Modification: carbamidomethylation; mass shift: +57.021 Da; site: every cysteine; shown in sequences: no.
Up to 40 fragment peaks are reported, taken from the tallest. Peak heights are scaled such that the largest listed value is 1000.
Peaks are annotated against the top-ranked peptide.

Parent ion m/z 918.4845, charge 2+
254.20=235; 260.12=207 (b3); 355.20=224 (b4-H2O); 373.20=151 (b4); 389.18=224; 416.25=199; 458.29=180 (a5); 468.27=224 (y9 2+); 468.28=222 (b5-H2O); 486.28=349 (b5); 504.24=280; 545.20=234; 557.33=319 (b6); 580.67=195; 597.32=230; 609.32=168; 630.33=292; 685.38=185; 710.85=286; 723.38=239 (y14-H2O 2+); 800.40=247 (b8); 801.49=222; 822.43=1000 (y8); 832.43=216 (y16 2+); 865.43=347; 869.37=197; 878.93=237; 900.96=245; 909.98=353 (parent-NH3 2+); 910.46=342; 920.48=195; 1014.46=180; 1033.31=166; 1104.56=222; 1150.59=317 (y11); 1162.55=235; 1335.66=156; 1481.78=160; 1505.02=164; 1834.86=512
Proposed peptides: {"TASLLAENTLSTSTLASR": "high, 90%"}
Chemical formula: C76H134N22O30; Theoretical neutral mass: 1834.9636 Da; Precursor error: -5.0 ppm; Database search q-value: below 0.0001; Protein: DNA-dependent protein kinase catalytic subunit (PRKDC, E1BLB6); Protein positions: 3303-3320; Neutral mass: 1834.954 Da; Order not shown by the fragments: T1-A2, S11-R18

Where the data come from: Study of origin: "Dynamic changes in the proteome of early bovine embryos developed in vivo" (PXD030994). Organism: Bos taurus. Experimental condition: strain: Holstein (donor dams); material: pooled embryos; setting: developed in vivo; time: blastocyst. Digested with trypsin. The mass spectrometer was timsTOF Pro.